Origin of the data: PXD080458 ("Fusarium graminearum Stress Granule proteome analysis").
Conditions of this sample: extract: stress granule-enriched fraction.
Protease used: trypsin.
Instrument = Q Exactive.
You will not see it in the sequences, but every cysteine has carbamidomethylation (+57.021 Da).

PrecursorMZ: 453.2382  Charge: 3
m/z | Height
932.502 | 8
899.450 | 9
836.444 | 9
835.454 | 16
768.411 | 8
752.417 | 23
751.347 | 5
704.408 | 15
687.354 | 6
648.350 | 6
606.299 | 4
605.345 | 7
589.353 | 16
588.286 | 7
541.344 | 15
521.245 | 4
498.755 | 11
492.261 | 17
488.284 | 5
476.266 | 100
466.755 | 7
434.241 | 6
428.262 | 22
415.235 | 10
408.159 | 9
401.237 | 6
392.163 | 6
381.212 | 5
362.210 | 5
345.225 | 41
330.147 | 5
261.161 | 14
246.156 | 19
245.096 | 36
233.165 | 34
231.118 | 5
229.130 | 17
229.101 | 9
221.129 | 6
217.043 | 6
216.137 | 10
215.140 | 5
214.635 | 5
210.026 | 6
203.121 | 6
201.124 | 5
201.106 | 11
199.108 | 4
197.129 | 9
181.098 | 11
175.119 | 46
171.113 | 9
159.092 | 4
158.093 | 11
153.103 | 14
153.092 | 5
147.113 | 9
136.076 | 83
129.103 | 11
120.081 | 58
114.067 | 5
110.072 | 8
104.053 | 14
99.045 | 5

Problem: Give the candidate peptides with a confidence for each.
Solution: LFTPM(+15.99)YLMVAR, probability 99%

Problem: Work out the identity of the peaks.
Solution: 175.12 (y1); 246.16 (y2); 345.23 (y3); 476.27 (y4); 589.35 (y5); 752.42 (y6); 899.45 (y7); 498.76 (y8++); 261.16 (b2); 362.21 (b3); 606.30 (b5); 158.09 (y1-NH3); 229.13 (y2-NH3); 835.45 (y7-CH4SO); 932.50 (y8-CH4SO); 466.76 (y8-CH4SO++); 588.29 (b5-H2O); 751.35 (b6-H2O); 233.17 (a2); 171.11 (VA internal); 181.10 (TP-H2O internal); 199.11 (TP internal); 203.12 (MV-CO internal); 231.12 (MV internal); 245.10 (PM(+15.99) internal); 408.16 (PM(+15.99)Y internal); 521.25 (PM(+15.99)YL internal); 104.05 (immonium M); 120.08 (immonium F); 136.08 (immonium Y)

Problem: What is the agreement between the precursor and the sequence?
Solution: By calculation the m/z is 453.2384, which means an error of -0.5 ppm.

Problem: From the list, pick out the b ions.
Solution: b2, b3 and b5.

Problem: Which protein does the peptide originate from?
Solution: Sterol 24-C-methyltransferase ERG6A (FG02783.1, I1RGC4, Gibberella zeae), residues 367 to 377.